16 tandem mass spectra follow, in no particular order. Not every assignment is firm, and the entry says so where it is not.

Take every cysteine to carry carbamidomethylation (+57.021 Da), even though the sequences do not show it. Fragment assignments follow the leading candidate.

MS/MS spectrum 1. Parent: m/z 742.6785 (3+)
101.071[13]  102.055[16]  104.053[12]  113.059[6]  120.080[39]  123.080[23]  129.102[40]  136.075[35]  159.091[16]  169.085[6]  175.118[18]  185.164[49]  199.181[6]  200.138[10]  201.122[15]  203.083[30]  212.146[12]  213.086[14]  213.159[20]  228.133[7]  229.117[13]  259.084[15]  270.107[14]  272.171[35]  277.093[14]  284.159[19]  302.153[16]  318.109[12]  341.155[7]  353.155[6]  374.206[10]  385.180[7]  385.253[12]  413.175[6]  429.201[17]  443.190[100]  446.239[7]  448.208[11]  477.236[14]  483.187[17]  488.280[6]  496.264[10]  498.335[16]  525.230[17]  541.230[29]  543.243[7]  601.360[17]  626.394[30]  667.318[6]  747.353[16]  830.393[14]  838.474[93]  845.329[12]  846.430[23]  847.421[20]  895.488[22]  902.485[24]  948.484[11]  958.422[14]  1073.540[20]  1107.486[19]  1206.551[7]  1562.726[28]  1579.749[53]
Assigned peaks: 175.12 -> y1 +R, 272.17 -> y2 +P, 385.25 -> y3 +L, 498.34 -> y4 +L, 626.39 -> y6 +GA, 838.47 -> y8 +PD, 895.49 -> y9 +G, 203.08 -> b2 +MA, 302.15 -> b3 +V, 270.11 -> GPD internal, 102.06 -> imm(E), 104.05 -> imm(M), 120.08 -> imm(F)
Ranked matches: {"MAVFGFEM(ox)SEDAGPDGALLPR": "high, 90%"}

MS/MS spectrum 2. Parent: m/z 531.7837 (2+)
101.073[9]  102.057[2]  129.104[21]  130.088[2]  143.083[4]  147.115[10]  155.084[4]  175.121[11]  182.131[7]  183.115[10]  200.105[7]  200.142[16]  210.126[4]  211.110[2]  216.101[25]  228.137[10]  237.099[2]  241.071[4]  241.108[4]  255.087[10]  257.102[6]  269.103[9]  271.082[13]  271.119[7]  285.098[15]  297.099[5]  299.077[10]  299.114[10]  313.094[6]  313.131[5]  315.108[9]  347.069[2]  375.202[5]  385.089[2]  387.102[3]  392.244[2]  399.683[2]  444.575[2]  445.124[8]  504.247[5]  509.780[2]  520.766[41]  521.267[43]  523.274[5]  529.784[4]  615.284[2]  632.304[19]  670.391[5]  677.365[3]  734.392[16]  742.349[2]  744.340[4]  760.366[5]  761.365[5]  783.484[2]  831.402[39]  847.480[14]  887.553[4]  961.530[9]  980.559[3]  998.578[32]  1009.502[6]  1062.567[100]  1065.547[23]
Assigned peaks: 147.12 -> y1 +K, 677.37 -> y6, 734.39 -> y7 +G, 847.48 -> y8 +L, 961.53 -> y9 +N, 216.10 -> b2 +TN, 129.10 -> y1-18, 130.09 -> y1-17, 783.48 -> y8-64, 523.27 -> p-17^2, 1062.57 -> p
Ranked matches: {"TNLGPKGTM(ox)K": "high, 90%"}

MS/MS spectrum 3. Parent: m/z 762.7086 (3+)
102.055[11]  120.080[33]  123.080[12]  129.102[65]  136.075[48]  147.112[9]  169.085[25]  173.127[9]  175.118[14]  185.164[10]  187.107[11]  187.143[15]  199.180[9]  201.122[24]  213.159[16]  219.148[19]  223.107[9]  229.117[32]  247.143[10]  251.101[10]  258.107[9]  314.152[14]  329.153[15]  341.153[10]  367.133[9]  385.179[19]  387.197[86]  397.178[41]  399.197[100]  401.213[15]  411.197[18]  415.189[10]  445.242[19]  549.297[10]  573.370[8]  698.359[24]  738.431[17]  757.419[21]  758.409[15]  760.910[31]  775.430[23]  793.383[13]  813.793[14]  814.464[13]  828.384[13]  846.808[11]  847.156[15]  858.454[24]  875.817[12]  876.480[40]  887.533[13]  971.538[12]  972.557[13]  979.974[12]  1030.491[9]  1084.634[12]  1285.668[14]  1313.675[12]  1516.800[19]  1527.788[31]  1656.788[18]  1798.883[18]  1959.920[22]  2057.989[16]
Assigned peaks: 175.12 -> y1 +R, 573.37 -> y5, 775.43 -> y7 +SD, 876.48 -> y8 +T, 1798.88 -> y16, 979.97 -> y17^2 +C, 2057.99 -> y18 +V, 229.12 -> b2 +VE, 757.42 -> y7-18, 758.41 -> y7-17, 858.45 -> y8-18, 971.54 -> y9-18, 201.12 -> a2, 102.06 -> imm(E), 120.08 -> imm(F)
Ranked matches: {"VEVCCFDKTGTLTSDSLVVR": "high, 90%"}

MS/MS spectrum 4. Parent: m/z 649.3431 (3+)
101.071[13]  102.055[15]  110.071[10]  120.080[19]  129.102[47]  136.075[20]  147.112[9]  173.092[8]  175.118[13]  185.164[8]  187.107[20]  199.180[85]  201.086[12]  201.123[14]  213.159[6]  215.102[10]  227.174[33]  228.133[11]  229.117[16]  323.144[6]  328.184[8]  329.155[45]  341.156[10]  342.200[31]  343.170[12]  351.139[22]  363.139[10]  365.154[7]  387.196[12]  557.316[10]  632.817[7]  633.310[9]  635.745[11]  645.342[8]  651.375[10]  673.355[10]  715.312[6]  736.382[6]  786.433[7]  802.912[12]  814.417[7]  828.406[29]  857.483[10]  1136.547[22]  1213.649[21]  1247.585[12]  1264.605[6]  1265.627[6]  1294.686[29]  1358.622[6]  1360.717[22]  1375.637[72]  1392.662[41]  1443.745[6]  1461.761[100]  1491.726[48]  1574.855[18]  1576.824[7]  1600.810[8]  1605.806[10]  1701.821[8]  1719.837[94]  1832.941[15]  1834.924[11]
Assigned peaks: 147.11 -> y1 +K, 1491.73 -> y11, 802.91 -> y12^2 +L, 1719.84 -> y13 +D, 1832.94 -> y14 +L, 227.17 -> b2 +IL, 342.20 -> b3 +D, 1360.72 -> b11, 129.10 -> y1-18, 1701.82 -> y13-18, 199.18 -> a2, 102.06 -> imm(E), 120.08 -> imm(F), 136.08 -> imm(Y)
Ranked matches: {"ILDLLFICVLCFEYK": "high, 90%"}

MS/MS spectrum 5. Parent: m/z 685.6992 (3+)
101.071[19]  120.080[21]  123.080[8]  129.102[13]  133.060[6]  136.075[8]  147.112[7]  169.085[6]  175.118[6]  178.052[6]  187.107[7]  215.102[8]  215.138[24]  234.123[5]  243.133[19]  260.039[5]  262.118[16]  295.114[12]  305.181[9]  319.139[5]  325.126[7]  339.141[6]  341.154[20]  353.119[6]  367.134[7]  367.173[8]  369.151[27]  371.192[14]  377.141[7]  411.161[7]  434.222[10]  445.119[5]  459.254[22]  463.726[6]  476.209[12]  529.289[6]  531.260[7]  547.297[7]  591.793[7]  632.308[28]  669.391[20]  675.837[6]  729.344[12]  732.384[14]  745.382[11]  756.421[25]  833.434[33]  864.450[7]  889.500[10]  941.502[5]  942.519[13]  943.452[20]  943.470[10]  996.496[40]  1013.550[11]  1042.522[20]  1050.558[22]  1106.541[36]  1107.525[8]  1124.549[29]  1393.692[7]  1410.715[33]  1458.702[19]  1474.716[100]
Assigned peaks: 147.11 -> y1 +K, 459.25 -> y5, 669.39 -> y7 +PI, 756.42 -> y8 +S, 942.52 -> y10 +SV, 1013.55 -> y11 +A, 943.45 -> b9, 1042.52 -> b10 +V, 129.10 -> y1-18, 591.79 -> b12-18^2
Ranked matches: {"TPNRSVSSNVASVSPIPAGSK": "high, 90%"}

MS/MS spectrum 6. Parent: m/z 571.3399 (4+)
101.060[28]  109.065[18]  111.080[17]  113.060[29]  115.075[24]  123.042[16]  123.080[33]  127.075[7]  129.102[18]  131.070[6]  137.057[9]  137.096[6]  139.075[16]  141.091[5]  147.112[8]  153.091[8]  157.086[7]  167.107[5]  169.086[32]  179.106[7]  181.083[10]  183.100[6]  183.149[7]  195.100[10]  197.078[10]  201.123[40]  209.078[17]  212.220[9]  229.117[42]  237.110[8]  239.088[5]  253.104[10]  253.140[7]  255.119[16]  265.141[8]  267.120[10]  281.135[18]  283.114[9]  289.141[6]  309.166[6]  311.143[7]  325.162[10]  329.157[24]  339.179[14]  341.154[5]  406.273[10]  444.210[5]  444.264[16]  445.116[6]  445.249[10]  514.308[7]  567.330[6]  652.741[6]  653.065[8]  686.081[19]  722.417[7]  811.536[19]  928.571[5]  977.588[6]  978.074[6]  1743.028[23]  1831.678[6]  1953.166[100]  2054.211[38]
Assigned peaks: 147.11 -> y1 +K, 811.54 -> y7, 406.27 -> y7^2, 1743.03 -> y15, 928.57 -> y16^2 +L, 1953.17 -> y17 +P, 2054.21 -> y18 +T, 514.31 -> y18^4, 229.12 -> b2 +VE, 129.10 -> y1-18, 201.12 -> a2
Ranked matches: {"VETPLEEAIKFLTPLKNLVK": "high, 90%"}

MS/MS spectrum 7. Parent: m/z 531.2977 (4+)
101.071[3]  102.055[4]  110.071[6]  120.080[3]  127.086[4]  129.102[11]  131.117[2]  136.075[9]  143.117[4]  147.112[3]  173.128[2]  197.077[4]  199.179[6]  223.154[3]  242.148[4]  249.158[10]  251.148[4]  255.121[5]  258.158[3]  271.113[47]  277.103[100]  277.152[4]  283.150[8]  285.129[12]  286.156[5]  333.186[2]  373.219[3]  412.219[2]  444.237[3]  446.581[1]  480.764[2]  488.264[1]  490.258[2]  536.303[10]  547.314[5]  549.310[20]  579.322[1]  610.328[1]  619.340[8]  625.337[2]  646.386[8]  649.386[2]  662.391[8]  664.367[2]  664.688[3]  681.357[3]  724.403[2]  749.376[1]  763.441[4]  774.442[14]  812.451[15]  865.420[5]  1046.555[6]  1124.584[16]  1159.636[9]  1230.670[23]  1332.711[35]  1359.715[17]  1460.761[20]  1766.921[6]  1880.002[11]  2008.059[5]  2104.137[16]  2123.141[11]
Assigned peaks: 490.26 -> y4, 1046.56 -> y9, 1159.64 -> y10 +I, 1230.67 -> y11 +A, 1359.72 -> y12 +E, 1460.76 -> y13 +T, 251.15 -> b2 +HL, 549.31 -> b6, 662.39 -> b7 +L, 763.44 -> b8 +T, 373.22 -> b8-18^2, 223.15 -> a2, 242.15 -> LAG internal, 102.06 -> imm(E), 110.07 -> imm(H)
Ranked matches: {"HLAGLGLTEAIDKNKADLSR": "high, 90%"}

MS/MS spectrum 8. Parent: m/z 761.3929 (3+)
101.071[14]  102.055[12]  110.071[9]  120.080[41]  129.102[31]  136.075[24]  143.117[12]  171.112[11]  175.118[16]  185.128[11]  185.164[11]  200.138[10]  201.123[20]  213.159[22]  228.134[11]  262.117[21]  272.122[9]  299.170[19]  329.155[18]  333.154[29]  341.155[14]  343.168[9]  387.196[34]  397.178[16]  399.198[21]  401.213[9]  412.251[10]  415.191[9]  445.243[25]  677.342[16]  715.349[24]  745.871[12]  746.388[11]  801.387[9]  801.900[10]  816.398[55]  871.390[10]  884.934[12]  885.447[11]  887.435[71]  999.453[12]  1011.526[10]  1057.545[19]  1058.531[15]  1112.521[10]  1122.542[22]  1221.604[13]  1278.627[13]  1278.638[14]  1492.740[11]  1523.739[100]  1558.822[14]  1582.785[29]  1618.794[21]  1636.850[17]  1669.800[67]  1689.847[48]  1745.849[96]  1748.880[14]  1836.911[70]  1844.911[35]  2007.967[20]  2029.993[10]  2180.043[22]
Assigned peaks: 745.87 -> y15^2, 1618.79 -> y16 +Q, 1689.85 -> y17 +A, 1836.91 -> y18 +F, 262.12 -> b2 +FN, 333.15 -> b3 +A, 129.10 -> y1-18, 801.39 -> y16-17^2, 101.07 -> imm(Q), 102.06 -> imm(E), 120.08 -> imm(F), 136.08 -> imm(Y)
Ranked matches: {"FNALFAQGNYSEAAKVAANAPK": "high, 90%"}

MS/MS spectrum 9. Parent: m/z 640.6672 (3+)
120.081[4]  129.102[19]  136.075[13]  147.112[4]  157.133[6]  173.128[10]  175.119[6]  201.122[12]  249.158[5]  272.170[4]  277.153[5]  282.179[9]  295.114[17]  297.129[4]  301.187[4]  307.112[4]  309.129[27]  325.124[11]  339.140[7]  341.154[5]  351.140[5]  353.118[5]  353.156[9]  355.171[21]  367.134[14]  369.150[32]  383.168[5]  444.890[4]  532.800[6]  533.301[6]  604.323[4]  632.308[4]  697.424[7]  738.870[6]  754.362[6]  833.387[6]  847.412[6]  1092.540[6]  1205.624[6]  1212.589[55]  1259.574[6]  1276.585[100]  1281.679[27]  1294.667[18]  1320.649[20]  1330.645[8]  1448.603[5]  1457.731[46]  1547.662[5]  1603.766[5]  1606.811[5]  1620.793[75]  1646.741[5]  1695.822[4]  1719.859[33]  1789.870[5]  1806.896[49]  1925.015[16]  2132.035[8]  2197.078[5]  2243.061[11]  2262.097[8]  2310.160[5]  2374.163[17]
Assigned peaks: 175.12 -> y1 +R, 272.17 -> y2 +P, 1294.67 -> y11, 1457.73 -> y12 +Y, 1620.79 -> y13 +Y, 1719.86 -> y14 +V, 1806.90 -> y15 +S, 201.12 -> b2 +IS, 1603.77 -> y13-17, 1789.87 -> y15-17, 282.18 -> b3-18, 173.13 -> a2, 136.08 -> imm(Y)
Ranked matches: {"ISVYYNESSSKKYVPR": "high, 90%"}

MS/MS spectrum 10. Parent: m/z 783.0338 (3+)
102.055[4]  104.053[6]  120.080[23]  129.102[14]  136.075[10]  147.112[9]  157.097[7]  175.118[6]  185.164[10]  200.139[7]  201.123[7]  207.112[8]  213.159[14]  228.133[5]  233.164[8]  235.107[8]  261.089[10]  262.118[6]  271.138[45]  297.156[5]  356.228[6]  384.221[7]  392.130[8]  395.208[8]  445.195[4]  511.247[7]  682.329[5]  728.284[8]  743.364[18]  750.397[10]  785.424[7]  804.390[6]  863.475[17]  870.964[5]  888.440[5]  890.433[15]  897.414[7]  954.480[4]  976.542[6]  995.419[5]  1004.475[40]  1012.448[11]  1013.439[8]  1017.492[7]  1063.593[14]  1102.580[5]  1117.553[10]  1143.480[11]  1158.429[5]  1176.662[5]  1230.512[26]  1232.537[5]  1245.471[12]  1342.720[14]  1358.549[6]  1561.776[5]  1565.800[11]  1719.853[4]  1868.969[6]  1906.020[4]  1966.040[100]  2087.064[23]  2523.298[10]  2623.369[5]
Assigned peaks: 175.12 -> y1 +R, 682.33 -> y5, 897.41 -> y7 +NT, 1012.45 -> y8 +D, 1143.48 -> y9 +M, 1230.51 -> y10 +S, 743.36 -> b7, 890.43 -> b8 +F, 1004.48 -> b9 +N, 1117.55 -> b10 +I, 1013.44 -> b18^2, 995.42 -> y8-17, 102.06 -> imm(E), 104.05 -> imm(M), 120.08 -> imm(F)
Ranked matches: {"SVREDGVFNISMDNTCSLFR": "very high, 99%"}

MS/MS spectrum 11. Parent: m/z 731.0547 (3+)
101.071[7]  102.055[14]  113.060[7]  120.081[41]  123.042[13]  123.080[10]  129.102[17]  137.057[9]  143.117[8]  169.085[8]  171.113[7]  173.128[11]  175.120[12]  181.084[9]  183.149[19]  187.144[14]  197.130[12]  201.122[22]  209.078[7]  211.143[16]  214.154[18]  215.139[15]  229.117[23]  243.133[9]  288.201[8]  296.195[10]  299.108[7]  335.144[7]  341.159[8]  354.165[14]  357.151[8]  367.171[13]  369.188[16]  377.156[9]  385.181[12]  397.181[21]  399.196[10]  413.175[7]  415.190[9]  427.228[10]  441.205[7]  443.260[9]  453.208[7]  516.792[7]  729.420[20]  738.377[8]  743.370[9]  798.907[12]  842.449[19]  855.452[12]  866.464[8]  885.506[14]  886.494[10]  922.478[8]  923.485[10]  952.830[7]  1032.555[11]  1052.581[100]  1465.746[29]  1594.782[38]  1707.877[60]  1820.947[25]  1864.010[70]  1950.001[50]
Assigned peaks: 175.12 -> y1 +R, 738.38 -> y6, 866.46 -> y7 +K, 1465.75 -> y12, 1594.78 -> y13 +E, 1707.88 -> y14 +L, 1820.95 -> y15 +I, 1950.00 -> y16 +E, 354.17 -> b3-17, 101.07 -> a1, 214.15 -> a2, 102.06 -> imm(E)
Ranked matches: {"QIEILELEDLEKEYSLAR": "high, 90%"}

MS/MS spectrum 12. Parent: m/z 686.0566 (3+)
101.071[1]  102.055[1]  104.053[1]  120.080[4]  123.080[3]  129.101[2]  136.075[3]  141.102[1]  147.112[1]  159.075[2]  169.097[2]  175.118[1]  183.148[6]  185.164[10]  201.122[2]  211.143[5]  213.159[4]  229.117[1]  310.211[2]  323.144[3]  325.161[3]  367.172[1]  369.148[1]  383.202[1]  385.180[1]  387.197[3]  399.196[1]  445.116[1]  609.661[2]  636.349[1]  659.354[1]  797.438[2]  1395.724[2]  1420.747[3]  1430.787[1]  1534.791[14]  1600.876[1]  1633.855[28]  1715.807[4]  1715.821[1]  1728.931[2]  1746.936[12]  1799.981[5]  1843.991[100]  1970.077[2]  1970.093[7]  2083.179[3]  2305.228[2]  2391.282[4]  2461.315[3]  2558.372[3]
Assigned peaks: 175.12 -> y1 +R, 1420.75 -> y12, 1534.79 -> y13 +N, 1633.86 -> y14 +V, 1746.94 -> y15 +L, 1843.99 -> y16 +P, 213.16 -> b2 +LV, 310.21 -> b3 +P, 1728.93 -> y15-18, 185.16 -> a2, 183.15 -> PL-28 internal, 201.12 -> LS internal, 211.14 -> PL internal, 101.07 -> imm(Q), 102.06 -> imm(E), 120.08 -> imm(F)
Ranked matches: {"LVPLVNGVREFSEIQLSR": "high, 90%"}

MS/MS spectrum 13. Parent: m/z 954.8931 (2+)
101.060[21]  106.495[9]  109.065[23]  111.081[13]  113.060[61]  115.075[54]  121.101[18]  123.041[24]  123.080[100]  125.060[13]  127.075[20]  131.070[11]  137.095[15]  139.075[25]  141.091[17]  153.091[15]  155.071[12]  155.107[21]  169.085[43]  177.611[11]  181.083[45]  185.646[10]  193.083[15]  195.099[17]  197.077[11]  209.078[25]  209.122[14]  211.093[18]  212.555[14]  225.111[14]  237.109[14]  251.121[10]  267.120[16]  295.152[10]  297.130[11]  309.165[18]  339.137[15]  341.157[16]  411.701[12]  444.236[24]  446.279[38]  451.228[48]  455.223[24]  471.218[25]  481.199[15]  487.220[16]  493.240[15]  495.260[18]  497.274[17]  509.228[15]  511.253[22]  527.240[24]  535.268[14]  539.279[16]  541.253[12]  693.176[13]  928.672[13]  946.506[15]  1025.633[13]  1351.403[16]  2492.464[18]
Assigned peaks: 451.23 -> y3 +FER
Ranked matches: {"(ac)-CMEELEHSPDTSFER": "low, 60%", "other": "low, 40%"}

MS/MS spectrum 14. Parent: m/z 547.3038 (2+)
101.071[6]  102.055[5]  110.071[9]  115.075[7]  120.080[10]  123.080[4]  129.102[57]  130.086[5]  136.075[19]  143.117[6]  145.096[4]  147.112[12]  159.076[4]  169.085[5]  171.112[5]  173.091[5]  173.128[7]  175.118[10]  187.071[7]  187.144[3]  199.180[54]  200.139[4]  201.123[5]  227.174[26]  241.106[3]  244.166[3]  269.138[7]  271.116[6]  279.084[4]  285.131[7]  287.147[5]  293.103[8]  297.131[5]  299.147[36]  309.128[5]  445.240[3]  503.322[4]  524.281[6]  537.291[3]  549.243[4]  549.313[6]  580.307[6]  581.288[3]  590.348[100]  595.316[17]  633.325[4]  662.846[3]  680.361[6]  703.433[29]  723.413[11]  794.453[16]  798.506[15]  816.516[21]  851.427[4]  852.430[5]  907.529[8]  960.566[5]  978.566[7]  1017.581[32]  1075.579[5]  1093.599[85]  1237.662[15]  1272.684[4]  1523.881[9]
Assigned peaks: 175.12 -> y1 +R, 524.28 -> y4 +VYS, 595.32 -> y5 +A, 723.41 -> y6 +K, 794.45 -> y7 +A, 907.53 -> y8 +L, 978.57 -> y9 +A, 187.07 -> b2 +DA, 960.57 -> y9-18, 159.08 -> a2, 1093.60 -> p, 136.08 -> imm(Y)
Ranked matches: {"DALAKAVYSR": "high, 90%"}

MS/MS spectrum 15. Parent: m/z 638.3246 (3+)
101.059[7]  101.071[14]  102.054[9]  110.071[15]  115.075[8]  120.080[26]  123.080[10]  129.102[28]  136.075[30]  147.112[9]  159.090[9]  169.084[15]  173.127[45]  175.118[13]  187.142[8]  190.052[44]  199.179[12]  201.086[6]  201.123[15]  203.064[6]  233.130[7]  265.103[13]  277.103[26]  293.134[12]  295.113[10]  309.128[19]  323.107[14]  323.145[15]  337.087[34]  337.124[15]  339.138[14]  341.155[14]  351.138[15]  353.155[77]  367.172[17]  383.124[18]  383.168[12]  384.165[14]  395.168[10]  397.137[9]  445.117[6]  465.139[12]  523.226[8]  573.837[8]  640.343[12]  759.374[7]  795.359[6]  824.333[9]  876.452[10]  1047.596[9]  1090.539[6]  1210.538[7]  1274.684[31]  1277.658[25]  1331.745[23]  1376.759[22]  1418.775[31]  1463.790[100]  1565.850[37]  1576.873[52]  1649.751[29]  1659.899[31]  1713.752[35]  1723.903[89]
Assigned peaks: 175.12 -> y1 +R, 573.84 -> y10^2, 1376.76 -> y12 +TE, 1463.79 -> y13 +S, 1576.87 -> y14 +L, 1723.90 -> y15 +M(ox), 190.05 -> b1 +(ac)-M(ox), 337.09 -> b2 +M(ox), 1659.90 -> y15-64, 102.05 -> imm(E), 120.08 -> imm(F)
Ranked matches: {"(ac)-M(ox)M(ox)LSTEGREGFVVKVR": "high, 90%"}

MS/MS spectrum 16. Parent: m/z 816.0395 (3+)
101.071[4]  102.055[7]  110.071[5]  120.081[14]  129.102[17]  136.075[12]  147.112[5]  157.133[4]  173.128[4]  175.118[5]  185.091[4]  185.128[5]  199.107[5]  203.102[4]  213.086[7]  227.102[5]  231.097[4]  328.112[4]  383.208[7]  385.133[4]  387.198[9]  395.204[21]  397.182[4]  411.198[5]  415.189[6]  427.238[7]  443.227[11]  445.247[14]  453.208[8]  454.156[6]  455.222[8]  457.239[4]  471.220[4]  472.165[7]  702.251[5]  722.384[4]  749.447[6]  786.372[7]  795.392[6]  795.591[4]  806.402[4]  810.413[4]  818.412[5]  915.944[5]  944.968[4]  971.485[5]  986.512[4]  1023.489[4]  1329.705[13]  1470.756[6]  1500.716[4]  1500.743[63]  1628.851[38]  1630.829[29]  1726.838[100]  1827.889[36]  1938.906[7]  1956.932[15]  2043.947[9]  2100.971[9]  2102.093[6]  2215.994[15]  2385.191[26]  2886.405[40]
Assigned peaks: 175.12 -> y1 +R, 786.37 -> y6, 1500.74 -> y13, 1726.84 -> y15 +PE, 1827.89 -> y16 +T, 1956.93 -> y17 +E, 2043.95 -> y18 +S, 2100.97 -> y19 +G, 2215.99 -> y20 +D, 231.10 -> b2 +ET, 806.40 -> y14-18^2, 1938.91 -> y17-18, 213.09 -> b2-18, 328.11 -> b3-18, 385.13 -> b4-18, 472.17 -> b5-18, 702.25 -> b7-18, 102.06 -> a1, 203.10 -> a2, 199.11 -> TP internal, 227.10 -> PE internal, 387.20 -> PFAA internal, 471.22 -> PEPF internal, 120.08 -> imm(F)
Ranked matches: {"ETDGSETPEPFAAEAKFFTESR": "high, 90%"}

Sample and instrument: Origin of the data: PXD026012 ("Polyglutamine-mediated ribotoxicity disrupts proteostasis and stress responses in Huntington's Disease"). The study covers Homo sapiens and Mus musculus. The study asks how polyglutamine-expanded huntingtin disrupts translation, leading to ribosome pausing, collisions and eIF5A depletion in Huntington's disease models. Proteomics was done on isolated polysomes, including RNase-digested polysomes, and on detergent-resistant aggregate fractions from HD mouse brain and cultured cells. Digest: trypsin. Fragments with a clear isotope pattern were recalculated as singly charged ions.